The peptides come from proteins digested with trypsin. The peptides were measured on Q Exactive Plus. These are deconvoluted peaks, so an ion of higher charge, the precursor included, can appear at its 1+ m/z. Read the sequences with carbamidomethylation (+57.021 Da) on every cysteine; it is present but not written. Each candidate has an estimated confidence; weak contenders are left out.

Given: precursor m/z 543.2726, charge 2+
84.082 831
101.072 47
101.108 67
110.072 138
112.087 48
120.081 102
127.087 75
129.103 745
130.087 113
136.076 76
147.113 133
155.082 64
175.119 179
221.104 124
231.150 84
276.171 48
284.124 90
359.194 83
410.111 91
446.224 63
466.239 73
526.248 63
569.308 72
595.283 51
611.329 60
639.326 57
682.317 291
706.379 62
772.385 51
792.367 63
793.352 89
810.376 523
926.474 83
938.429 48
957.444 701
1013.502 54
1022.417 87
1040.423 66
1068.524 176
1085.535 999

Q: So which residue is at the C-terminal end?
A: Arginine (R).

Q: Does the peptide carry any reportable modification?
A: Nope.

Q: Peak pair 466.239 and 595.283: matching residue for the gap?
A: Delta = 129.044; match: glutamate (E) (residue mass 129.043).

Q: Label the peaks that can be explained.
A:
ion	m/z
precursor	1085.535
Imm-K-NH3	84.082
y7	957.444
y6	810.376
y5	682.317
y1	175.119
Imm-F	120.081
y6-NH3	793.352
Imm-Y	136.076
y3	466.239
a1	101.108
y6-H2O	792.367
y4	595.283
Imm-R-NH3	112.087
b2	276.171
Imm-Q	101.072

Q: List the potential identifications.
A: KFQSEQYR, high, 99%